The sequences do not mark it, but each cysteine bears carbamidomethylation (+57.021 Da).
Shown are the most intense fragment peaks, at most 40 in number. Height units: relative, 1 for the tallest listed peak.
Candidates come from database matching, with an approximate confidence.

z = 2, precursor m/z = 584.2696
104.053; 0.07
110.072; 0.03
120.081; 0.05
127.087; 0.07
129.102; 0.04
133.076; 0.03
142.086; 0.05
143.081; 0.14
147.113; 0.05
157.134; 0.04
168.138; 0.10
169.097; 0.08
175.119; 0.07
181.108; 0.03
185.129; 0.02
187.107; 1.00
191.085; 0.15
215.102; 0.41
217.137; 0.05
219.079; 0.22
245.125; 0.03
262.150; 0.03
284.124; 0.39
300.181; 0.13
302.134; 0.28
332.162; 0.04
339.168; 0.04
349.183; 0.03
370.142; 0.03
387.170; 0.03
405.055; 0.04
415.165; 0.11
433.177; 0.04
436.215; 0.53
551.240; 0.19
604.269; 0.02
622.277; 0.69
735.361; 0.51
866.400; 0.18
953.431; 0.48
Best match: DVSMIADSSSR - high, 99%
Modifications: none
Theoretical neutral mass: 1166.5238 Da
From protein: V-type proton ATPase catalytic subunit A (DASC09_012880, A0AAV5QGJ1)
Protein positions: 350-360
Annotated peaks:
104.053; 0.07 <M immonium>
110.072; 0.03 <n/a>
120.081; 0.05 <n/a>
127.087; 0.07 <n/a>
129.102; 0.04 <n/a>
133.076; 0.03 <n/a>
142.086; 0.05 <n/a>
143.081; 0.14 <n/a>
147.113; 0.05 <n/a>
157.134; 0.04 <int IA-CO>
168.138; 0.10 <n/a>
169.097; 0.08 <n/a>
175.119; 0.07 <y1>
181.108; 0.03 <n/a>
185.129; 0.02 <int IA>
187.107; 1.00 <a2>
191.085; 0.15 <int SM-CO>
215.102; 0.41 <b2>
217.137; 0.05 <n/a>
219.079; 0.22 <int SM>
245.125; 0.03 <y2-NH3>
262.150; 0.03 <y2>
284.124; 0.39 <b3-H2O>
300.181; 0.13 <n/a>
302.134; 0.28 <b3>
332.162; 0.04 <int SMI>
339.168; 0.04 <n/a>
349.183; 0.03 <y3>
370.142; 0.03 <n/a>
387.170; 0.03 <n/a>
405.055; 0.04 <n/a>
415.165; 0.11 <b4-H2O>
433.177; 0.04 <b4>
436.215; 0.53 <y4>
551.240; 0.19 <y5>
604.269; 0.02 <y6-H2O>
622.277; 0.69 <y6>
735.361; 0.51 <y7>
866.400; 0.18 <y8>
953.431; 0.48 <y9>

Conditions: Sample organism: Saccharomycopsis capsularis. Experimental condition: strain: NRRL Y-17639; genotype: tRNA-Leu(CAG) deletion; material: cells; treatment: sporulation condition; medium: YM agar; time: 24 days at 25 °C. The protease here was trypsin. Instrument | Q Exactive. Multiply charged fragments may be listed at their singly charged m/z, since the data were charge-deconvoluted.